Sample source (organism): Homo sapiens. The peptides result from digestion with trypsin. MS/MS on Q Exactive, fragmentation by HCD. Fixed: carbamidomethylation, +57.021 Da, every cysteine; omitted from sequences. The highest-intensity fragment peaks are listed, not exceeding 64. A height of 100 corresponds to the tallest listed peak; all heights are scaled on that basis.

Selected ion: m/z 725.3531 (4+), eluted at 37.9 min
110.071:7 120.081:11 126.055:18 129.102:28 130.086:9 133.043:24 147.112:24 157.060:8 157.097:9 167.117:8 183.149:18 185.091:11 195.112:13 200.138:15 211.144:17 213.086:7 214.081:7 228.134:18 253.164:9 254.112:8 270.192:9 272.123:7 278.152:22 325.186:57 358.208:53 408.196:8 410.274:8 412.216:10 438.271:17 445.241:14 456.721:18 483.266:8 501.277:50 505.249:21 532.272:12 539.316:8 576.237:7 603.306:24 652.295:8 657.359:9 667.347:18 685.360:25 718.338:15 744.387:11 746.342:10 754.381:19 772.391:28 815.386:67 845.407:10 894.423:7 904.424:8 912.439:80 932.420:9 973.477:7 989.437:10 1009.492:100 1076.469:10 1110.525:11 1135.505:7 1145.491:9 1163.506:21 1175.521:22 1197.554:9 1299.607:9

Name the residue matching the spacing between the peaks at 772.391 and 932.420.
The residue matching the gap of 160.029 is cysteine (C) with carbamidomethylation, residue mass 160.031.

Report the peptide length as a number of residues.
Length: 30 residues.

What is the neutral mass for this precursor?
Neutral mass: 2897.383 Da; formula: (m/z − 1.00728) × 4.

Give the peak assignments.
129.102 = y1-H2O | 130.086 = y1-NH3 | 133.043 = immonium C(cam) | 147.112 = y1 | 157.097 = int(SP-CO) | 167.117 = int(PP-CO) | 183.149 = int(PL-CO) | 185.091 = int(SP) | 195.112 = int(PP) | 200.138 = int(LN-CO) | 211.144 = int(PL) | 213.086 = int(PD) | 228.134 = int(LN) | 253.164 = b2-NH3 | 254.112 = int(SSP-H2O) | 270.192 = b2 | 272.123 = int(SSP) | 325.186 = int(PLN) | 358.208 = y4 | 408.196 = y9++ | 412.216 = int(SPLN) | 438.271 = int(PLNI) | 445.241 = y5 | 456.721 = y10++ | 483.266 = b5-H2O | 501.277 = b5 | 505.249 = y11++ | 532.272 = y6 | 539.316 = int(PLNIT) | 603.306 = y7 | 667.347 = b7-H2O | 685.360 = b7 | 718.338 = y8 | 754.381 = b8-H2O | 772.391 = b8 | 815.386 = y9 | 894.423 = y10-H2O | 904.424 = a9 | 912.439 = y10 | 932.420 = b9 | 989.437 = b10 | 1009.492 = y11 | 1076.469 = b11 | 1110.525 = y12 | 1135.505 = a12 | 1145.491 = b12-H2O | 1163.506 = b12 | 1197.554 = y13

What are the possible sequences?
1. IRGSSPSSCGSSPLNITSTPPPDASSPGGK (very high)

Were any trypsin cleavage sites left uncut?
Yes; the enzyme missed 1, after R2.

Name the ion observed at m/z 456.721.
mz=456.721; ion=y10++; description=the last 10 residues (PPDASSPGGK), charge 2+

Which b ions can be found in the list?
b2, b5, b7, b8, b9, b10, b11 and b12.

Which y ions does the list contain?
y1, y4, y5, y6, y7, y8, y9, y10, y11, y12 and y13.